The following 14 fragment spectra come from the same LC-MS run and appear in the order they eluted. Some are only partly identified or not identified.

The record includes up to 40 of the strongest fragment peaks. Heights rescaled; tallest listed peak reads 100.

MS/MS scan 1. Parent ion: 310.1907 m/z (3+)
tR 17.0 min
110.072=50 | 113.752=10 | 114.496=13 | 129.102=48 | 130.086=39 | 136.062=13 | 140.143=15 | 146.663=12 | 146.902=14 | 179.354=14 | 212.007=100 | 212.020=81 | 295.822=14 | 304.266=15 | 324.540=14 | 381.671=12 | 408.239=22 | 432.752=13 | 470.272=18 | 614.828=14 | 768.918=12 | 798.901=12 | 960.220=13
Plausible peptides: unassigned
Neutral mass: 927.550 Da

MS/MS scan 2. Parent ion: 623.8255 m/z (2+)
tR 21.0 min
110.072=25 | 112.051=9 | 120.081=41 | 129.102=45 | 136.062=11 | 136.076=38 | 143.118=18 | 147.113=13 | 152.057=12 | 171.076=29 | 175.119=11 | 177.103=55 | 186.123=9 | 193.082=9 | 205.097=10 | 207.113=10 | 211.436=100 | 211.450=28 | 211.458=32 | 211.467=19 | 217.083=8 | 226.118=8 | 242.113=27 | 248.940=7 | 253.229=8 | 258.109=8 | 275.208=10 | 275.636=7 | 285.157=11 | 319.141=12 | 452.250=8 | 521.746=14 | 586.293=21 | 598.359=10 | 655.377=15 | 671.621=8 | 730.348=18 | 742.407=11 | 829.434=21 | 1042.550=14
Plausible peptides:
  GFGGVSSGPPEKK	0.99
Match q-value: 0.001; Neutral mass: 1245.636 Da
Peaks accounted for:
- immonium F, 120.081
- y1-H2O, 129.102
- y1, 147.113
- a2, 177.103
- b2, 205.097
- internal SGP, 242.113
- y2, 275.208
- b4, 319.141
- internal PPEK, 452.250
- y5, 598.359
- y6, 655.377
- y7, 742.407
- y8, 829.434
- y11, 1042.550

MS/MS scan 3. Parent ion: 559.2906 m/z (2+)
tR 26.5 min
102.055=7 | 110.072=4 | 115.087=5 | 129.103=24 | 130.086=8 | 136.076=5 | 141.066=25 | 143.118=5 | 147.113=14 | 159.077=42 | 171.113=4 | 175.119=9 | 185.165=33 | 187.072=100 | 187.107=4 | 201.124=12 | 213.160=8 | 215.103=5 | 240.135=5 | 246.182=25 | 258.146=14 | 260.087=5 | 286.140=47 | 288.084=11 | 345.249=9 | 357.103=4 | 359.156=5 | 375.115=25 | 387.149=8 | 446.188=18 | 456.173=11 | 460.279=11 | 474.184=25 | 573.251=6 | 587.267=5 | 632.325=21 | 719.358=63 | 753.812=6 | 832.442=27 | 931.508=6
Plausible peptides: unidentified
Neutral mass: 1116.567 Da

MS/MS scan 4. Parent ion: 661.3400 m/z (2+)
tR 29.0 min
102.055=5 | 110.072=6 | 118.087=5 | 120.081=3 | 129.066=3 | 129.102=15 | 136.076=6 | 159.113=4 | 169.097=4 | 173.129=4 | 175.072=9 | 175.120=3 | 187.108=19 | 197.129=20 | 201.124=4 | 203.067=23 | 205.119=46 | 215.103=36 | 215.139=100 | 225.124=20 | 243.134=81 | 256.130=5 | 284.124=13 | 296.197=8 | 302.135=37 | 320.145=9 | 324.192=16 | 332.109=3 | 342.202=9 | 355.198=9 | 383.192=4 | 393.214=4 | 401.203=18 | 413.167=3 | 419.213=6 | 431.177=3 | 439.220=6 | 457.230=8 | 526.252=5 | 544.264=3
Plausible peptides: unassigned
Neutral mass: 1320.665 Da

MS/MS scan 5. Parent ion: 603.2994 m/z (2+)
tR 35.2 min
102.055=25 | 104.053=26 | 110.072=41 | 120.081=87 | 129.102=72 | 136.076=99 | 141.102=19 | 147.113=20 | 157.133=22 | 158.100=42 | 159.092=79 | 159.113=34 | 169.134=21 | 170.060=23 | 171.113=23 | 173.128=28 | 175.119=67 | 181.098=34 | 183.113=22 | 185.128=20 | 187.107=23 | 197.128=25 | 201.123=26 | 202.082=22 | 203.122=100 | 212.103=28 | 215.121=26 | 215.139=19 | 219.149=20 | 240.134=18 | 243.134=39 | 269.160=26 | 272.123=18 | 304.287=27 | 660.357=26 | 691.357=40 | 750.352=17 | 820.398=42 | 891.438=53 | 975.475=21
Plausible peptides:
  GGSLAESMNALR	0.90
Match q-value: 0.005; Neutral mass: 1204.584 Da
Peaks accounted for:
- immonium E, 102.055
- immonium M, 104.053
- y1, 175.119
- b3, 202.082
- y6, 691.357
- y7, 820.398
- y8, 891.438

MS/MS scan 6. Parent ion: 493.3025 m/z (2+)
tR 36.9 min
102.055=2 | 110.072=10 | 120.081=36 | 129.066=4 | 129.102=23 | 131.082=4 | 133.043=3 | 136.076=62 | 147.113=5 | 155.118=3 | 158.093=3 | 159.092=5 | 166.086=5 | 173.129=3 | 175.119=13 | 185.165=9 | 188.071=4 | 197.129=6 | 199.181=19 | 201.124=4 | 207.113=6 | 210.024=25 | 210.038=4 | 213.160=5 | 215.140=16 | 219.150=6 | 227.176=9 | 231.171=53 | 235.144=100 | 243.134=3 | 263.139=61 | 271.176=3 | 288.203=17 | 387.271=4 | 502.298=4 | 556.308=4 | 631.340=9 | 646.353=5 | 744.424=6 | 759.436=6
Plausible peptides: no peptide assigned
Neutral mass: 984.590 Da

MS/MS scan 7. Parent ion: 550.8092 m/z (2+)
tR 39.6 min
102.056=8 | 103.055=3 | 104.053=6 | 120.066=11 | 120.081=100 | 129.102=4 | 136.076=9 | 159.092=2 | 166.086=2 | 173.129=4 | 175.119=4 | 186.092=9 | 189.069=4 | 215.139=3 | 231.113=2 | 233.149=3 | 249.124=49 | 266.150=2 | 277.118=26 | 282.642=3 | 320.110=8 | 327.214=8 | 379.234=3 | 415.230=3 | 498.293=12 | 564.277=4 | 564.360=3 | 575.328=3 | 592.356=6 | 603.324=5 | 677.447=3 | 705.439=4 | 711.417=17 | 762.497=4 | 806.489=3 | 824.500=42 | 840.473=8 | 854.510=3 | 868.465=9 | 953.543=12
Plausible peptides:
  FELSHRRR	0.50
Neutral mass: 1099.604 Da
Peaks accounted for:
- immonium E, 102.056
- immonium F, 120.081
- y1, 175.119
- a2, 249.124
- b2, 277.118
- y5, 711.417
- y6-H2O, 806.489
- y6, 824.500
- y7, 953.543

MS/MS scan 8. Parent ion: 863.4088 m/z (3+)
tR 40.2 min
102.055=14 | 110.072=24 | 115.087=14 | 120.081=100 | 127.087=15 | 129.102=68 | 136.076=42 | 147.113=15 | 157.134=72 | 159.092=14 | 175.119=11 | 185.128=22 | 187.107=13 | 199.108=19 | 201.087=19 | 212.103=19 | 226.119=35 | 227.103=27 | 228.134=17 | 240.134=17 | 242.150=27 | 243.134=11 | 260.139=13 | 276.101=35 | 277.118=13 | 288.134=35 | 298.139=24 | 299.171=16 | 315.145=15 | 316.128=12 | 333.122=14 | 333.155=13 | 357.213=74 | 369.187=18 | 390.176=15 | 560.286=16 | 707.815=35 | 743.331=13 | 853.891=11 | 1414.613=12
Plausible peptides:
  AINPEAGFFGVAPGTC(+57.02)SHTNPNAMK	0.90
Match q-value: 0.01; Neutral mass: 2587.205 Da
Peaks accounted for:
- immonium E, 102.055
- immonium H, 110.072
- immonium F, 120.081
- y1-H2O, 129.102
- y1, 147.113
- a2, 157.134
- b2, 185.128
- internal APG, 226.119
- internal GVA, 228.134
- internal PEA, 298.139
- b3, 299.171
- y5, 560.286
- y13^2, 707.815
- y14^2, 743.331
- y13, 1414.613

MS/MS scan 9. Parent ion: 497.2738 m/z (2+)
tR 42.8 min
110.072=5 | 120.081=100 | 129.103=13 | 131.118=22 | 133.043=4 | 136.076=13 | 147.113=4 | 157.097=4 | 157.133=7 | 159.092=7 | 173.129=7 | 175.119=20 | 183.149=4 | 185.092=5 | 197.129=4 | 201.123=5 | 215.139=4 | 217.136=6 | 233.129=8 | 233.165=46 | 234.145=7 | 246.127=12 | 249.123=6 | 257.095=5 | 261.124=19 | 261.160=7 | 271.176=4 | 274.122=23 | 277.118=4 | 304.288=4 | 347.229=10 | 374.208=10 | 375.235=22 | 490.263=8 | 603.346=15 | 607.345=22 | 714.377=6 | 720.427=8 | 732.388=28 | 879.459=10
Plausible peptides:
  LC(+57.02)IPYLSK	0.90
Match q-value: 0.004; Neutral mass: 992.533 Da
Peaks accounted for:
- y1-H2O, 129.103
- immonium C(cam), 133.043
- immonium Y, 136.076
- y1, 147.113
- y2, 234.145
- a2, 246.127
- b2, 274.122
- y3, 347.229
- y5, 607.345
- y6, 720.427

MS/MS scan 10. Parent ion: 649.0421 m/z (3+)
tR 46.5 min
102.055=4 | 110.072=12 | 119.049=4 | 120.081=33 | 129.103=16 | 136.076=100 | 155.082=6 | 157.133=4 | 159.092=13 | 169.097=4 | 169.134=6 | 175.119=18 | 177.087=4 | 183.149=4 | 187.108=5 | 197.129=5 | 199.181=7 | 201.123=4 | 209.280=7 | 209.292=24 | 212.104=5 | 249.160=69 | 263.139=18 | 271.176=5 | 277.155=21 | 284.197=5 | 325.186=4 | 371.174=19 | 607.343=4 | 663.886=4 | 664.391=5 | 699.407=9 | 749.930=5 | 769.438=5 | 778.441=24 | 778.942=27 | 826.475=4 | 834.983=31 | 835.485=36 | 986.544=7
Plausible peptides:
  YLLGTALARPC(+57.02)IASGIIR	0.90
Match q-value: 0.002; Neutral mass: 1944.104 Da
Peaks accounted for:
- immonium Y, 136.076
- y1, 175.119
- a2, 249.160
- y2-NH3, 271.176
- b2, 277.155
- internal LLG, 284.197
- internal PC(+57.02)I, 371.174
- y11^2, 607.343
- y12^2, 663.886
- y12^2 isotope, 664.391
- y13^2, 699.407
- y14^2, 749.930
- y15-H2O^2, 769.438
- y15^2, 778.441
- y15^2 isotope, 778.942
- y16-NH3^2, 826.475
- y16^2, 834.983
- y16^2 isotope, 835.485
- y9, 986.544

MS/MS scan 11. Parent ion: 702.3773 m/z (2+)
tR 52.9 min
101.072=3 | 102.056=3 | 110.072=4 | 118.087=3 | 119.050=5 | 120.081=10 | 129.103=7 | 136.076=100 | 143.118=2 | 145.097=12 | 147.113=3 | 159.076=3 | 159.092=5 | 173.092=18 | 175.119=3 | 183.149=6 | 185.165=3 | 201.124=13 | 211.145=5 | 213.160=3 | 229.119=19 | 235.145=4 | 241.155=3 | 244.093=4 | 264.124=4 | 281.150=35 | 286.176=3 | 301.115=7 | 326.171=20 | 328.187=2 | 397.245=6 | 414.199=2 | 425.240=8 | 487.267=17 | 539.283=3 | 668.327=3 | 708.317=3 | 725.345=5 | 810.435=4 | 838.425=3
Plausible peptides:
  VEVEFVTLPGWK	0.45
Neutral mass: 1402.740 Da
Peaks accounted for:
- immonium E, 102.056
- immonium F, 120.081
- y1-H2O, 129.103
- y1, 147.113
- immonium W, 159.092
- a2, 201.124
- b2, 229.119
- b3, 328.187
- y4, 487.267

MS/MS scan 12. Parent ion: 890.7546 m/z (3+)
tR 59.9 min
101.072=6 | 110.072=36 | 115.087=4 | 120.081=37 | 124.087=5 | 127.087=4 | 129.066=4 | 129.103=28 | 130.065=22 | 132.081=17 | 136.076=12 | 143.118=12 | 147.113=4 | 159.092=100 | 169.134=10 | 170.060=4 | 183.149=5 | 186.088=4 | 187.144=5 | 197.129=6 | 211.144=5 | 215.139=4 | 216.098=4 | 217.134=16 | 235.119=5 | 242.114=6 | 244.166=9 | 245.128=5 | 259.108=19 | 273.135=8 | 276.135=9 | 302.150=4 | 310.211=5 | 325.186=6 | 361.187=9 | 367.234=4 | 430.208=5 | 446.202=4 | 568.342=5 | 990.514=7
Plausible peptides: not identified
Neutral mass: 2669.242 Da

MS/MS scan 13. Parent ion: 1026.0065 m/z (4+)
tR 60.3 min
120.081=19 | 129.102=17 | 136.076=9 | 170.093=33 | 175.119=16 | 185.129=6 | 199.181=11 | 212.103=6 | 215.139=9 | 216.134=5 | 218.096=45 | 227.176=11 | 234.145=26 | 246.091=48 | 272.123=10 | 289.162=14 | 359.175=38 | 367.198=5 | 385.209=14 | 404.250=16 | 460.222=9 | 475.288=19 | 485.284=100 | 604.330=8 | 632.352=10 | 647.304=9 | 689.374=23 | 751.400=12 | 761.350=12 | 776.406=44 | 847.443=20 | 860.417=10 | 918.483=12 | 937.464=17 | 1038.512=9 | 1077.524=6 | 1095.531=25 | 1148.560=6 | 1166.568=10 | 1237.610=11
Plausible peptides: none found
Neutral mass: 4099.997 Da

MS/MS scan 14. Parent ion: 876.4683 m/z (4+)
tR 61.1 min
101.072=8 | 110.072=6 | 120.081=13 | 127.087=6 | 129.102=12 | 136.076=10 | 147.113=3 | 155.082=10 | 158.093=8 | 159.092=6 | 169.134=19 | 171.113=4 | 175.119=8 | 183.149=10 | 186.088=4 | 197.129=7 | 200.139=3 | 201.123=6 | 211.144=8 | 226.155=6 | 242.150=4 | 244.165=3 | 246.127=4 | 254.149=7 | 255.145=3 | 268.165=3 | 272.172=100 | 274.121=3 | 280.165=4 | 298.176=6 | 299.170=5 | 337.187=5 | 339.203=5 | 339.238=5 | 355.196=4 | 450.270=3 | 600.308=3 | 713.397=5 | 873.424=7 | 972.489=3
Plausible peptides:
  IGPVTPLQFYQEHVKPLVDLGAQVC(+57.02)LVNDPR	0.90
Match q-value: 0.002; Neutral mass: 3501.844 Da
Peaks accounted for:
- immonium Q, 101.072
- immonium H, 110.072
- immonium F, 120.081
- internal GP-CO, 127.087
- immonium Y, 136.076
- internal GP, 155.082
- y1-NH3, 158.093
- internal PV-CO, 169.134
- b2, 171.113
- y1, 175.119
- internal PL-CO, 183.149
- internal PV, 197.129
- internal VT, 201.123
- internal PL, 211.144
- internal KP, 226.155
- internal LQ, 242.150
- internal C(+57.02)L-CO, 246.127
- internal GPV, 254.149
- y2-NH3, 255.145
- b3, 268.165
- y2, 272.172
- internal C(+57.02)L, 274.121
- internal PVT-H2O, 280.165
- internal PVT, 298.176
- internal AQV, 299.170
- internal PLQ, 339.203
- internal KPL, 339.238
- internal GPVT, 355.196
- b5-H2O, 450.270
- y5, 600.308
- y6, 713.397
- y7, 873.424
- y8, 972.489

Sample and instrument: Sample source (organism): Macrostomum lignano. Recorded for this sample: strain: DV1. The enzyme used for digestion was trypsin. Fragmentation by HCD; spectra measured on Q Exactive.